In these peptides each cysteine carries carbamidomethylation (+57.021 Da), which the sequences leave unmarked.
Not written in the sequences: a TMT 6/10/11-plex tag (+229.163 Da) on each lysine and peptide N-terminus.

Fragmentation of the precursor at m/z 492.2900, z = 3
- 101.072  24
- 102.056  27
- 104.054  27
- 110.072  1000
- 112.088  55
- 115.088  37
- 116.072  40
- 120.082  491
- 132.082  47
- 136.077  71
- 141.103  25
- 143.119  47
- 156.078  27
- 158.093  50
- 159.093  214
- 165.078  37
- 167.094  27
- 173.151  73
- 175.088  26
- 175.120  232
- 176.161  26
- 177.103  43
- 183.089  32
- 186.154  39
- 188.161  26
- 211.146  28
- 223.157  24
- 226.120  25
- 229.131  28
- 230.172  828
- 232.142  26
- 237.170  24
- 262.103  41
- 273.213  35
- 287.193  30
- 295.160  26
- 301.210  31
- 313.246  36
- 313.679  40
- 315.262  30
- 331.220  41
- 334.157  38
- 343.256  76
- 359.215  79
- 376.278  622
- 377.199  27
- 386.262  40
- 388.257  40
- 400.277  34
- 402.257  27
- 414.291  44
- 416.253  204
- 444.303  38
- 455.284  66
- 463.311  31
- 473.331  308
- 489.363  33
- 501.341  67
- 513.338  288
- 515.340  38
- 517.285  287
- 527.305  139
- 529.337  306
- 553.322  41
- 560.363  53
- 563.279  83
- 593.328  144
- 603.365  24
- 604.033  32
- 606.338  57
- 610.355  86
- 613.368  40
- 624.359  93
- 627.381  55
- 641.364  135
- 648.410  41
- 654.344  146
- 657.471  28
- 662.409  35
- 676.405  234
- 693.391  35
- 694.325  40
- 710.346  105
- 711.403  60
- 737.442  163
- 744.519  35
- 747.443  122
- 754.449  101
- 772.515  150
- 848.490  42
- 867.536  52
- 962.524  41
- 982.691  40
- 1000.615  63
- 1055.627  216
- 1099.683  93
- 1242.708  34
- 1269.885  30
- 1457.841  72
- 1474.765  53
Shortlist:
#1 WLFATNHK: near certain
PTMs: only the fixed ones | Calculated mass: 1473.8498 Da | Error: -1.1 ppm | Share of listed intensity explained: 48% | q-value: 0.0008 | Source protein: Cytochrome c oxidase subunit 1 (ctaD, Q0KES7) | Species: Cupriavidus necator | Precursor neutral mass: 1473.848 Da | Order taken from the database: none
Identified fragments:
mz,ion
376.278,y1
513.338,y2
627.381,y3
416.253,b1
529.337,b2
676.405,b3
747.443,b4
848.490,b5
610.355,y3-NH3
711.403,y4-NH3
388.257,a1
501.341,a2
648.410,a3
110.072,immonium H
120.082,immonium F
159.093,immonium W
230.172,whole tag

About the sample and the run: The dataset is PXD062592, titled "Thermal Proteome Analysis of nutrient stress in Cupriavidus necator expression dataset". The sample comes from Cupriavidus necator H16. The digestion used trypsin. MS/MS acquired on Q Exactive. The software merged each recognised isotope cluster into one peak at charge 1.